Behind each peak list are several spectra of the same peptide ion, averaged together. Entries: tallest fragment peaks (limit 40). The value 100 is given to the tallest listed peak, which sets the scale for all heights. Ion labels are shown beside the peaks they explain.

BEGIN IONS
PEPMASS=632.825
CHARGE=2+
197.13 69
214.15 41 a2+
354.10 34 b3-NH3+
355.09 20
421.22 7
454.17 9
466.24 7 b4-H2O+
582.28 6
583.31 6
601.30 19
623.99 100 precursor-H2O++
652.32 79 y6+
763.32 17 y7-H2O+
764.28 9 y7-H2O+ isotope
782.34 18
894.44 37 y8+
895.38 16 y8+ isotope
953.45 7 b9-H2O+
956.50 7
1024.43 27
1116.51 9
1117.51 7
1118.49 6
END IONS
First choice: QLELEGVDSFK
Chance of being right: 0.90
Intensity explained: 62% | Bonds covered: 2 of 10 | Order not fixed by the main ion series: Q1-E3, L4-E5, G6-K11

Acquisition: The sample material stems from Zea mays. Fragmentation technique: HCD. MS2 resolution: low (0.5 m/z tolerance).